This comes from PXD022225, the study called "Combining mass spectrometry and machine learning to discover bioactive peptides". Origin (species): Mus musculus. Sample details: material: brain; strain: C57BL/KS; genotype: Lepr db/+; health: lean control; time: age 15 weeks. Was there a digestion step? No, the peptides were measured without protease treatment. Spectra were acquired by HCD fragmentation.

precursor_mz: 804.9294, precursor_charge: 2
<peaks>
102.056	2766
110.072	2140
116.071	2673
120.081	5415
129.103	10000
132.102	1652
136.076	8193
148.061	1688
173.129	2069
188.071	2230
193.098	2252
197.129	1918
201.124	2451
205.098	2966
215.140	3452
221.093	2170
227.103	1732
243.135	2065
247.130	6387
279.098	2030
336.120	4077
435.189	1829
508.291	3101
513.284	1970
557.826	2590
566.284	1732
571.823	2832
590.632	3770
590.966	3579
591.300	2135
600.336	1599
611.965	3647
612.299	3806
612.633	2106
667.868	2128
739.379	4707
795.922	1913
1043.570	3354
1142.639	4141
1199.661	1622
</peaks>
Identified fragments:
y1 +L 132.102
y2 +D 247.130
y5 +VGY 566.284
b2 +EL 243.135
b9 1043.570
b10 +V 1142.639
b10^2 571.823
b11 +G 1199.661
b11^2 600.336
b13^2 +YD 739.379
b9-H2O^2 513.284
a1 102.056
a2 215.140
parent-H2O^2 795.922
internal GYD 336.120
internal VGYD 435.189
imm(Y) 136.076
Peptide candidates: {"ELRKGMNTLVGYDL": "90%"}
Error: +6.3 ppm
Matched intensity: 44%
Bond coverage: 6 of 13
From protein: Cytochrome c oxidase subunit 5A, mitochondrial (Cox5a, P12787)
Location: 65-78
Species: Mus musculus
Neutral mass: 1607.844 Da
Order taken from the database: E1-L2, R3-L9